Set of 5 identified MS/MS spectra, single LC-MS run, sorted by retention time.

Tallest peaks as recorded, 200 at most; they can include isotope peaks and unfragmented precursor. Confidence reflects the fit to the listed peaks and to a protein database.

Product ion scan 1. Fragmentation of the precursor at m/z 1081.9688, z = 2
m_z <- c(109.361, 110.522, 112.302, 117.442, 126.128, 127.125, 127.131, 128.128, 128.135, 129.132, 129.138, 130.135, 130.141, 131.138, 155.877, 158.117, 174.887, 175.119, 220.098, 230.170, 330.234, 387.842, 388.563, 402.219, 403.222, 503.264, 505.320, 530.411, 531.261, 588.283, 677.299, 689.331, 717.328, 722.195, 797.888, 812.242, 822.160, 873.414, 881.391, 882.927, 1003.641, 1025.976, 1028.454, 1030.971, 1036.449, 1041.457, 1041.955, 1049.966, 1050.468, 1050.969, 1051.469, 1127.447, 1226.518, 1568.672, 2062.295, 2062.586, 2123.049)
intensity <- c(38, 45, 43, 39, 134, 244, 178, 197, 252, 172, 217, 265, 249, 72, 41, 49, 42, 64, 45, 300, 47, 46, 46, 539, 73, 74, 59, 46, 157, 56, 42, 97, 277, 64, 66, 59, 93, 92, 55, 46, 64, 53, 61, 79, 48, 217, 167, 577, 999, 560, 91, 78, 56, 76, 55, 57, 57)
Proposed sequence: [TMT6plex]-GDEGEYSC[Carbamidomethyl]VATNNSGM[Oxidation]AR
Conf.: 90%
Alternatives: none
Monoisotopic mass: 2161.9207 Da
Precursor error: +1.1 ppm
Identified fragments: y1 at 175.119; b2 at 402.219; b3 at 531.261; b4 at 588.283; b5 at 717.328; b8 at 1127.447; b9 at 1226.518; y9-CH4SO at 873.414; y15-CH4SO at 1568.672; a3 at 503.264; a5 at 689.331; precursor-CH4SO++ at 1049.966; tag ion at 230.170; reporter ion at 126.128; reporter ion at 127.125; reporter ion at 127.131; reporter ion at 128.128; reporter ion at 128.135; reporter ion at 129.132; reporter ion at 129.138; reporter ion at 130.135; reporter ion at 130.141; reporter ion at 131.138; b2 isotope at 403.222; precursor-CH4SO++ isotope at 1050.468; precursor-CH4SO++ 2nd isotope at 1050.969; precursor-CH4SO++ 3rd isotope at 1051.469

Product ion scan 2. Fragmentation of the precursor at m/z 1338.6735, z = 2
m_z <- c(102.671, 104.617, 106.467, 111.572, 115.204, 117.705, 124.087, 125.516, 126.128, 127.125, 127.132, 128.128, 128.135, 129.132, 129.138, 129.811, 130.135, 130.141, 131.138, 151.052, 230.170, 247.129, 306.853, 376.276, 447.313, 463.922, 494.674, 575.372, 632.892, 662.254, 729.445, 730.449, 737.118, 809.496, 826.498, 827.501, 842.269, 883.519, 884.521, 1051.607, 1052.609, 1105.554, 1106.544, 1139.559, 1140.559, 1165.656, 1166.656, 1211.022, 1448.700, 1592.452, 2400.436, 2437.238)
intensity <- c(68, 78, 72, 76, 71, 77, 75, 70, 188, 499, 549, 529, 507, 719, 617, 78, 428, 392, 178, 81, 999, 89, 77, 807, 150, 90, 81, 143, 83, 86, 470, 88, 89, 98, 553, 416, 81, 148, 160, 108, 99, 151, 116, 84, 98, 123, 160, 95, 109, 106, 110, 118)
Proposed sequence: [Acetyl]-AM[Oxidation]NYSAK[TMT6plex]DEVDGGPAGPPGGAAK[TMT6plex]
Conf.: 90%
Alternatives: none
Monoisotopic mass: 2675.3267 Da
Precursor error: +2.2 ppm
Identified fragments: y1 at 376.276; y2 at 447.313; y4 at 575.372; y6 at 729.445; y7 at 826.498; y8 at 883.519; y10 at 1051.607; y12 at 1165.656; tag ion at 230.170; reporter ion at 126.128; reporter ion at 127.125; reporter ion at 127.132; reporter ion at 128.128; reporter ion at 128.135; reporter ion at 129.132; reporter ion at 129.138; reporter ion at 130.135; reporter ion at 130.141; reporter ion at 131.138; y6 isotope at 730.449; y7 isotope at 827.501; y8 isotope at 884.521; y10 isotope at 1052.609; y12 isotope at 1166.656

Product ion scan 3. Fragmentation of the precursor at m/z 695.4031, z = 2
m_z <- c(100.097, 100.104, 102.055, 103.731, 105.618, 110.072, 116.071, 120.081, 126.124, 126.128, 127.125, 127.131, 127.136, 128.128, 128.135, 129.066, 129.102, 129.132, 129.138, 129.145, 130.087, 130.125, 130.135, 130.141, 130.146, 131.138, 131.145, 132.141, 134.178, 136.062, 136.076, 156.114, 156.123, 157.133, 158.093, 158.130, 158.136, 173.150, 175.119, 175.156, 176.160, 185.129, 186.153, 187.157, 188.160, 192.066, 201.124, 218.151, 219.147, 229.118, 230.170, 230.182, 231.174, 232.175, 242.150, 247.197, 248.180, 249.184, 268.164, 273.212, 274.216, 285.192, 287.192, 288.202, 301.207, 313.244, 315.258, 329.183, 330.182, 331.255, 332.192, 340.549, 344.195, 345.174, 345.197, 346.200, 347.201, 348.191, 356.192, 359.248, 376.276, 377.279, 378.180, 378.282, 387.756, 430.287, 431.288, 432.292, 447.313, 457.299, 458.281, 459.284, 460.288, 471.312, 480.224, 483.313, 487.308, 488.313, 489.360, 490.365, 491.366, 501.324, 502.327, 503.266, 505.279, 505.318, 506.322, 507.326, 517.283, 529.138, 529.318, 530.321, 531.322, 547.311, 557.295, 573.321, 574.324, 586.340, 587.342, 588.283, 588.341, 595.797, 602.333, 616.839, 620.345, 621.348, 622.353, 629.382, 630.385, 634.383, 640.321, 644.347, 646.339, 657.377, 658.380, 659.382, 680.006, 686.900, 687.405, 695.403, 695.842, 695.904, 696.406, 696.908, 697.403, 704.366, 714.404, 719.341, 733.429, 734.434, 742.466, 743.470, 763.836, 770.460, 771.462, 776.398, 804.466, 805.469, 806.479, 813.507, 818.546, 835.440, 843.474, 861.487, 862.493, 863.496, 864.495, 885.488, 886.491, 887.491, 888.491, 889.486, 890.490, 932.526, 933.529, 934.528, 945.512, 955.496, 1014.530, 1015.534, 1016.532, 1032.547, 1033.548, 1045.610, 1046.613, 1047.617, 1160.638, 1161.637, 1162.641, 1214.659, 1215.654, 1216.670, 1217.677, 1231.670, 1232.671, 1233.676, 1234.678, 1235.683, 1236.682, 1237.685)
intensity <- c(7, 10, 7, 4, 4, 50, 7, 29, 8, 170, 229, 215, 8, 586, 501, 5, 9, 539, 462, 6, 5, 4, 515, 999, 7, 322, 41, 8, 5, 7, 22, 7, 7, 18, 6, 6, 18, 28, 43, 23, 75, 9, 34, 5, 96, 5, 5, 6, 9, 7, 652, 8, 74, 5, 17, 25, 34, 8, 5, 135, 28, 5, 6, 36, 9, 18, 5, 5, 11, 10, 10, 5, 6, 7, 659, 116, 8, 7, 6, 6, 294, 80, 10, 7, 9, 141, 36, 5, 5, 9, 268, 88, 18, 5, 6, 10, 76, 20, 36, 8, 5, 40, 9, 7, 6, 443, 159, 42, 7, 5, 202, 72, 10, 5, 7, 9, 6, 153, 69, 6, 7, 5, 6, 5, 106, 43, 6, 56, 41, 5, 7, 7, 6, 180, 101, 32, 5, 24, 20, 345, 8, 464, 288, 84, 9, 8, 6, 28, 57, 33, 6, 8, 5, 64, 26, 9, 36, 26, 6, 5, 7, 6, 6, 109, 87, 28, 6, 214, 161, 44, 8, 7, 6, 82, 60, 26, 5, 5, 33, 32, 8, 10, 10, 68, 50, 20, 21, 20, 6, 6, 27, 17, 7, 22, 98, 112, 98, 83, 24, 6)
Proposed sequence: [TMT6plex]-DLAGALDEK[TMT6plex]
Conf.: 99%
Alternatives: none
Monoisotopic mass: 1388.7917 Da
Precursor error: -0.0 ppm
Identified fragments: y1 at 376.276; y2 at 505.318; y3 at 620.345; y4 at 733.429; y5 at 804.466; y6 at 861.487; y7 at 932.526; y8 at 1045.610; b1 at 345.197; b2 at 458.281; b3 at 529.318; b4 at 586.340; b5 at 657.377; b6 at 770.460; b7 at 885.488; b8 at 1014.530; y1-NH3 at 359.248; y2-H2O at 487.308; y3-H2O at 602.333; y6-H2O at 843.474; a2 at 430.287; a3 at 501.324; a5 at 629.382; a6 at 742.466; precursor++ at 695.403; int AG at 129.066; int LA-CO at 157.133; int LA at 185.129; int LD-CO at 201.124; int LD at 229.118; int LAG at 242.150; Imm-E at 102.055; tag ion at 230.170; reporter ion at 126.124; reporter ion at 126.128; reporter ion at 127.125; reporter ion at 127.131; reporter ion at 127.136; reporter ion at 128.128; reporter ion at 128.135; reporter ion at 129.132; reporter ion at 129.138; reporter ion at 129.145; reporter ion at 130.135; reporter ion at 130.141; reporter ion at 130.146; reporter ion at 131.138; reporter ion at 131.145; reporter ion isotope at 132.141; tag ion isotope at 231.174; tag ion 2nd isotope at 232.175; b1 isotope at 346.200; b1 2nd isotope at 347.201; y1 isotope at 377.279; y1 2nd isotope at 378.282; a2 isotope at 431.288; a2 2nd isotope at 432.292; b2 isotope at 459.284; b2 2nd isotope at 460.288; y2-H2O isotope at 488.313; a3 isotope at 502.327; y2 isotope at 506.322; y2 2nd isotope at 507.326; b3 isotope at 530.321; b3 2nd isotope at 531.322; b4 isotope at 587.342; b4 2nd isotope at 588.341; y3 isotope at 621.348; y3 2nd isotope at 622.353; a5 isotope at 630.385; b5 isotope at 658.380; b5 2nd isotope at 659.382; precursor++ isotope at 695.904; precursor++ 2nd isotope at 696.406; precursor++ 3rd isotope at 696.908; y4 isotope at 734.434; b6 isotope at 771.462; y5 isotope at 805.469; y5 2nd isotope at 806.479; y6 isotope at 862.493; y6 2nd isotope at 863.496; y6 3rd isotope at 864.495; b7 isotope at 886.491; b7 2nd isotope at 887.491; b7 3rd isotope at 888.491; y7 isotope at 933.529; y7 2nd isotope at 934.528; b8 isotope at 1015.534; b8 2nd isotope at 1016.532; y8 isotope at 1046.613; y8 2nd isotope at 1047.617

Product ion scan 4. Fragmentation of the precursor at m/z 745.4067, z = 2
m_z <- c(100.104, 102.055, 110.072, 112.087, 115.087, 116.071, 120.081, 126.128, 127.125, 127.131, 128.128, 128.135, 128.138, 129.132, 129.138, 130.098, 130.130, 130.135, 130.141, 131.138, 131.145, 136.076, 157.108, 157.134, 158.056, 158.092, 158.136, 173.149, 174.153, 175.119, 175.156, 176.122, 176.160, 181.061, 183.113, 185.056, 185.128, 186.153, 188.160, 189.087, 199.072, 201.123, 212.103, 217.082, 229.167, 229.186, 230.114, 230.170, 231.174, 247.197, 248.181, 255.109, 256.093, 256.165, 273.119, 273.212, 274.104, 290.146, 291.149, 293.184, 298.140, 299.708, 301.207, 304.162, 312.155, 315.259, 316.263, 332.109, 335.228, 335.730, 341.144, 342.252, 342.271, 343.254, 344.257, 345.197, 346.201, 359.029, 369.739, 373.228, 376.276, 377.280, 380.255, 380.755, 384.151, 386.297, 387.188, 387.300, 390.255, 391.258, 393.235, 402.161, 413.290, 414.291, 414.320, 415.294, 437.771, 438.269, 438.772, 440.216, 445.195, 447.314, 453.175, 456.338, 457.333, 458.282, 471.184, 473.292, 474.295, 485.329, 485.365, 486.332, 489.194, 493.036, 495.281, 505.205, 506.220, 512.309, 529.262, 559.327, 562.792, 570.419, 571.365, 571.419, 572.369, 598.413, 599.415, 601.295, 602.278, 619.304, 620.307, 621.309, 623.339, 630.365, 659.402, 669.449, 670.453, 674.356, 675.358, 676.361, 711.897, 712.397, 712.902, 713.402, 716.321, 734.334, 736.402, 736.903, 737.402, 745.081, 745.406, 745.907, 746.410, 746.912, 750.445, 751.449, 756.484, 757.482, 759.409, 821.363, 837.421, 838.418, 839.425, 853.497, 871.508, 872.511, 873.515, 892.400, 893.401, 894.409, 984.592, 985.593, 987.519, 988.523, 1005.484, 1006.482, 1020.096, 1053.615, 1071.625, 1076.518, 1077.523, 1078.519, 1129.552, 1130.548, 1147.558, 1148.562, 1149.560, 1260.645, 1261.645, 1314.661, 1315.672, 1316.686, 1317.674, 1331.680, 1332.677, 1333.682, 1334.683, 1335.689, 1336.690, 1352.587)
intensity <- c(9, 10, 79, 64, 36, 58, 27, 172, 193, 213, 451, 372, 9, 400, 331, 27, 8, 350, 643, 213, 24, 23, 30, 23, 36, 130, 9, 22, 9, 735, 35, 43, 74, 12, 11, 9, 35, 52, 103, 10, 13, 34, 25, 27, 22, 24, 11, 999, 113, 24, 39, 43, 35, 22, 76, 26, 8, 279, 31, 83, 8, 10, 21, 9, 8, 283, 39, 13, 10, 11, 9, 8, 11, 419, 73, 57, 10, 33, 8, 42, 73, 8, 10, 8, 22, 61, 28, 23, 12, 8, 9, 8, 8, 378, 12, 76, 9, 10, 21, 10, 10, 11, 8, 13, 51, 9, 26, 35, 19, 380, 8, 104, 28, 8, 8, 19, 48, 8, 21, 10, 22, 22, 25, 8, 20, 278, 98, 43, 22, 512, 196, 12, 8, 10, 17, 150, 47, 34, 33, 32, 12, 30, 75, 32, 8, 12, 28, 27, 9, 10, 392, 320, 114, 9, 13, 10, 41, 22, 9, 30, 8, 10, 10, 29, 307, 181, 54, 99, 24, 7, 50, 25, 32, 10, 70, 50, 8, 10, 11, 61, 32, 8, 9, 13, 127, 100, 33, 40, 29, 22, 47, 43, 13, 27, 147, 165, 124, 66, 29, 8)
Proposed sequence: [TMT6plex]-LAALASDISEDR
Conf.: 99%
Alternatives: none
Monoisotopic mass: 1488.7987 Da
Precursor error: +0.1 ppm
Identified fragments: y1 at 175.119; y2 at 290.146; y4 at 506.220; y5 at 619.304; y6 at 734.334; y7 at 821.363; y8 at 892.400; y9 at 1005.484; y10 at 1076.518; y11 at 1147.558; b1 at 343.254; b2 at 414.291; b3 at 485.329; b4 at 598.413; b5 at 669.449; b6 at 756.484; b7 at 871.508; b8 at 984.592; b9 at 1071.625; y1-H2O at 157.108; y1-NH3 at 158.092; y2-NH3 at 273.119; y3-NH3 at 402.161; y4-NH3 at 489.194; y5-H2O at 601.295; y5-NH3 at 602.278; y6-H2O at 716.321; y11-H2O at 1129.552; b7-H2O at 853.497; b9-H2O at 1053.615; a1 at 315.259; a2 at 386.297; a3 at 457.333; a4 at 570.419; precursor-H2O++ at 736.402; precursor++ at 745.406; int AL-CO at 157.134; int IS-H2O at 183.113; int AL at 185.128; int SE-CO at 189.087; int SE-H2O at 199.072; int IS at 201.123; int SE at 217.082; int ASD-H2O at 256.093; int AAL at 256.165; int ASD at 274.104; int SED at 332.109; int LASD at 387.188; int DISE at 445.195; Imm-E at 102.055; Imm-R-NH3 at 112.087; tag ion at 230.170; reporter ion at 126.128; reporter ion at 127.125; reporter ion at 127.131; reporter ion at 128.128; reporter ion at 128.135; reporter ion at 128.138; reporter ion at 129.132; reporter ion at 129.138; reporter ion at 130.130; reporter ion at 130.135; reporter ion at 130.141; reporter ion at 131.138; reporter ion at 131.145; y1 isotope at 176.122; tag ion isotope at 231.174; y2 isotope at 291.149; a1 isotope at 316.263; b1 isotope at 344.257; a2 isotope at 387.300; b2 isotope at 415.294; b3 isotope at 486.332; a4 isotope at 571.419; b4 isotope at 599.415; y5 isotope at 620.307; y5 2nd isotope at 621.309; b5 isotope at 670.453; precursor-H2O++ isotope at 736.903; precursor-H2O++ 2nd isotope at 737.402; precursor++ isotope at 745.907; precursor++ 2nd isotope at 746.410; precursor++ 3rd isotope at 746.912; b6 isotope at 757.482; b7 isotope at 872.511; b7 2nd isotope at 873.515; y8 isotope at 893.401; y8 2nd isotope at 894.409; b8 isotope at 985.593; y9 isotope at 1006.482; y10 isotope at 1077.523; y10 2nd isotope at 1078.519; y11-H2O isotope at 1130.548; y11 isotope at 1148.562; y11 2nd isotope at 1149.560

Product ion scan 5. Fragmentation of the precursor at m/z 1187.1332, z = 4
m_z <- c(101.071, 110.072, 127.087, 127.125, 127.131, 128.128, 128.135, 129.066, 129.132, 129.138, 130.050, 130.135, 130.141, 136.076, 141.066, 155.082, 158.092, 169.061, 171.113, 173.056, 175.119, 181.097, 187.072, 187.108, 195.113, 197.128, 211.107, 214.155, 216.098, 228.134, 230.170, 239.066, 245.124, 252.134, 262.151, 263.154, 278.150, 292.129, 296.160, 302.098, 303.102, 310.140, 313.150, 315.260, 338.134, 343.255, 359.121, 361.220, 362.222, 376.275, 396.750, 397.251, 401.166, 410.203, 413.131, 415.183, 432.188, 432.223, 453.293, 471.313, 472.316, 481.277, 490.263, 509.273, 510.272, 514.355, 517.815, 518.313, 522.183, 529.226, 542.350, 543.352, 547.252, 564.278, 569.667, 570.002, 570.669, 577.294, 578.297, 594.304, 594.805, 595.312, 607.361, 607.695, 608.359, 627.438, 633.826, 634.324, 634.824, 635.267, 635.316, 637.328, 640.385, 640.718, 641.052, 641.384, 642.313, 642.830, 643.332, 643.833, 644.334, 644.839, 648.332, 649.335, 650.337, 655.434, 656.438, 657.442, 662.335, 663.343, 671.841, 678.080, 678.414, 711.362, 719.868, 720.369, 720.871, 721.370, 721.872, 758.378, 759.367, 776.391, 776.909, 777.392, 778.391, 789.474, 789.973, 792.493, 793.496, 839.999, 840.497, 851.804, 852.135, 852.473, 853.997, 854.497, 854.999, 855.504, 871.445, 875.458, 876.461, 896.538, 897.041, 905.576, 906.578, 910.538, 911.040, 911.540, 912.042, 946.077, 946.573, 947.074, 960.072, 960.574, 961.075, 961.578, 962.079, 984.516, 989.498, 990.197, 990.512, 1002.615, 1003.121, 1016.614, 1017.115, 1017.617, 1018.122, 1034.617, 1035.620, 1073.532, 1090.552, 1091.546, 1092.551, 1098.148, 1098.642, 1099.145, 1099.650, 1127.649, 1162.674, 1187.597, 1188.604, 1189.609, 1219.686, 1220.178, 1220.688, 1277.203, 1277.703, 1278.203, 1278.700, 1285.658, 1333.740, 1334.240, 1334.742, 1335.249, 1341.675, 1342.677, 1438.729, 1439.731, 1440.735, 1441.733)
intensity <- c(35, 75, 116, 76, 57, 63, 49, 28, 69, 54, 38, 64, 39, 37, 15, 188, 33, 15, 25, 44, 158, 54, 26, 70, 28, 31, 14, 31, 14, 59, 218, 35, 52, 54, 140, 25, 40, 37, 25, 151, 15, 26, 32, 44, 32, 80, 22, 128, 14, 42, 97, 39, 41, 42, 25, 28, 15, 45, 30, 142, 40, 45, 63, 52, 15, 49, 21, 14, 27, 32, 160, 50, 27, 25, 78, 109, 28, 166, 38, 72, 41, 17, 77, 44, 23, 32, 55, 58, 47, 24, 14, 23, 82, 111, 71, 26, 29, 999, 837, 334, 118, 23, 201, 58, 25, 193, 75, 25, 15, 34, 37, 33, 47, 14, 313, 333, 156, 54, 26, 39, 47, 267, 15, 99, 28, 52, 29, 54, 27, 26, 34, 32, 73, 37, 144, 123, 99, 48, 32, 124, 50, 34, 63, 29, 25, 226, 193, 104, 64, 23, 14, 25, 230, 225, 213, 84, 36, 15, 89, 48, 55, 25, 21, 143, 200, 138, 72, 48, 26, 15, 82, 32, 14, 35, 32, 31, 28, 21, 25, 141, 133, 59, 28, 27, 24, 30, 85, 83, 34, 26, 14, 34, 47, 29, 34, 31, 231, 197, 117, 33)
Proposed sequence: [TMT6plex]-LQAIHLEGEK[TMT6plex]EIVIYQDDLEGDVQIPGPPTNVQASEVSR
Conf.: 99%
Alternatives: none
Monoisotopic mass: 4744.4965 Da
Precursor error: +1.5 ppm
Identified fragments: y1 at 175.119; y2 at 262.151; y3 at 361.220; y4 at 490.263; y5 at 577.294; y6 at 648.332; y7 at 776.391; y8 at 875.458; y9 at 989.498; y10 at 1090.552; y11++ at 594.304; y12++ at 642.830; y13 at 1341.675; y14 at 1438.729; y14++ at 719.868; b1 at 343.255; b2 at 471.313; b3 at 542.350; b4 at 655.434; b5 at 792.493; b5++ at 396.750; b6 at 905.576; b6++ at 453.293; b7 at 1034.617; b7++ at 517.815; b10++ at 789.474; b11++ at 853.997; b11+++ at 569.667; b12++ at 910.538; b12+++ at 607.361; b13++ at 960.072; b13+++ at 640.385; b14++ at 1016.614; b14+++ at 678.080; b15++ at 1098.148; b17++ at 1219.686; b18++ at 1277.203; b18+++ at 851.804; b19++ at 1333.740; y1-NH3 at 158.092; y2-NH3 at 245.124; y7-H2O at 758.378; y7-NH3 at 759.367; y10-NH3 at 1073.532; y12-H2O++ at 633.826; y13-H2O++ at 662.335; y14-NH3++ at 711.362; a1 at 315.260; a3 at 514.355; a4 at 627.438; int PG-CO at 127.087; int PG at 155.082; int EG-H2O at 169.061; int GD at 173.056; int EG at 187.072; int VS at 187.108; int PP at 195.113; int TN at 216.098; int VQ at 228.134; int PGP at 252.134; int PPT-H2O at 278.150; int YQ at 292.129; int PPT at 296.160; int EGD at 302.098; int PTN at 313.150; int QDD at 359.121; int EGDV at 401.166; int PPTN at 410.203; int DLEG at 415.183; int PPTNV at 509.273; int YQDD at 522.183; int PGPPTN at 564.278; int PPTNVQ at 637.328; Imm-Q at 101.071; Imm-H at 110.072; Imm-Y at 136.076; tag ion at 230.170; reporter ion at 127.125; reporter ion at 127.131; reporter ion at 128.128; reporter ion at 128.135; reporter ion at 129.132; reporter ion at 129.138; reporter ion at 130.135; reporter ion at 130.141; y2 isotope at 263.154; int EGD isotope at 303.102; y3 isotope at 362.222; b5++ isotope at 397.251; b2 isotope at 472.316; int PPTNV isotope at 510.272; b7++ isotope at 518.313; b3 isotope at 543.352; b11+++ isotope at 570.002; y5 isotope at 578.297; y11++ isotope at 594.805; y11++ 2nd isotope at 595.312; b12+++ isotope at 607.695; y12-H2O++ isotope at 634.324; y12-H2O++ 2nd isotope at 634.824; b13+++ isotope at 640.718; b13+++ 2nd isotope at 641.052; b13+++ 3rd isotope at 641.384; y12++ isotope at 643.332; y12++ 2nd isotope at 643.833; y12++ 3rd isotope at 644.334; y6 isotope at 649.335; y6 2nd isotope at 650.337; b4 isotope at 656.438; b4 2nd isotope at 657.442; b14+++ isotope at 678.414; y14++ isotope at 720.369; y14++ 2nd isotope at 720.871; y14++ 3rd isotope at 721.370; y7 isotope at 777.392; y7 2nd isotope at 778.391; b10++ isotope at 789.973; b5 isotope at 793.496; b18+++ isotope at 852.135; b18+++ 2nd isotope at 852.473; b11++ isotope at 854.497; b11++ 2nd isotope at 854.999; b11++ 3rd isotope at 855.504; y8 isotope at 876.461; b6 isotope at 906.578; b12++ isotope at 911.040; b12++ 2nd isotope at 911.540; b12++ 3rd isotope at 912.042; b13++ isotope at 960.574; b13++ 2nd isotope at 961.075; b13++ 3rd isotope at 961.578; b14++ isotope at 1017.115; b14++ 2nd isotope at 1017.617; b14++ 3rd isotope at 1018.122; b7 isotope at 1035.620; y10 isotope at 1091.546; y10 2nd isotope at 1092.551; b15++ isotope at 1098.642; b15++ 2nd isotope at 1099.145; b15++ 3rd isotope at 1099.650; b17++ isotope at 1220.178; b17++ 2nd isotope at 1220.688; b18++ isotope at 1277.703; b18++ 2nd isotope at 1278.203; b18++ 3rd isotope at 1278.700; b19++ isotope at 1334.240; b19++ 2nd isotope at 1334.742; b19++ 3rd isotope at 1335.249; y13 isotope at 1342.677; y14 isotope at 1439.731; y14 2nd isotope at 1440.735; y14 3rd isotope at 1441.733

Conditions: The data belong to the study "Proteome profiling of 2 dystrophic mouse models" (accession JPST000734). Source organism: Mus musculus. The enzyme used for digestion was trypsin. Tandem mass spectra were obtained on Q Exactive by means of HCD fragmentation.